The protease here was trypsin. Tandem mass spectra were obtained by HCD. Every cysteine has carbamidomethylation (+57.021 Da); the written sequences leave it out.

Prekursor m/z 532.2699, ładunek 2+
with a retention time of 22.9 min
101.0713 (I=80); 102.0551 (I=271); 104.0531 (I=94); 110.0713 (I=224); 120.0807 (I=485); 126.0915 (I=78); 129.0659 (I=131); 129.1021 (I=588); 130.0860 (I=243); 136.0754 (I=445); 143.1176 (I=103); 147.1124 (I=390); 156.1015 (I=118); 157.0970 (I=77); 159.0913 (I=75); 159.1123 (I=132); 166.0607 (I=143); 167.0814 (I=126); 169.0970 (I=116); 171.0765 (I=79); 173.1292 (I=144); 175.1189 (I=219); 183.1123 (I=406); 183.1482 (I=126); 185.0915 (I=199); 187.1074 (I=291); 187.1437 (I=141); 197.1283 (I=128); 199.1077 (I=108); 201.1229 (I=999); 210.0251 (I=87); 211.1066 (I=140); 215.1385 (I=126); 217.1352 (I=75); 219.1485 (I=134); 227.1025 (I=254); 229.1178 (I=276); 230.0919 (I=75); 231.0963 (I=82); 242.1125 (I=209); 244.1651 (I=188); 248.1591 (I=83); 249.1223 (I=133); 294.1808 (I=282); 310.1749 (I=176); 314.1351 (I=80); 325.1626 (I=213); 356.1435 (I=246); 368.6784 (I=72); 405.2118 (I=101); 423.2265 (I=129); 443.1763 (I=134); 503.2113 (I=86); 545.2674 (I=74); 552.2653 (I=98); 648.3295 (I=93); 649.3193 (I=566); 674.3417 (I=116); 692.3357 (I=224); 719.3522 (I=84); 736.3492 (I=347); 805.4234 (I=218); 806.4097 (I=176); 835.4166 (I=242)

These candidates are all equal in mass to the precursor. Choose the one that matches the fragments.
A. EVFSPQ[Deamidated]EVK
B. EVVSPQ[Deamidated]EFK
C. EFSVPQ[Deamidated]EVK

EVVSPQ[Deamidated]EFK, listed as B.

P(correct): 99%
Interpreted peaks: 102.0551: a(1); 120.0807: F immonium; 129.1021: y(1)-H2O; 130.0860: y(1)-NH3; 147.1124: y(1); 157.0970: internal-SP-CO; 159.1123: internal-VS-CO; 167.0814: internal-SP-H2O; 169.0970: internal-VS-H2O; 185.0915: internal-SP; 187.1074: internal-VS; 199.1077: internal-PQ[Deamidated]-CO; 201.1229: a(2); 211.1066: b(2)-H2O; 227.1025: internal-PQ[Deamidated]; 229.1178: b(2); 294.1808: y(2); 310.1749: b(3)-H2O; 314.1351: internal-SPQ[Deamidated]; 325.1626: y(5)²⁺; 356.1435: internal-PQ[Deamidated]E; 368.6784: y(6)²⁺; 405.2118: y(3)-H2O; 423.2265: y(3); 443.1763: internal-SPQ[Deamidated]E; 503.2113: internal-PQ[Deamidated]EF; 552.2653: y(4); 649.3193: y(5); 736.3492: y(6); 835.4166: y(7)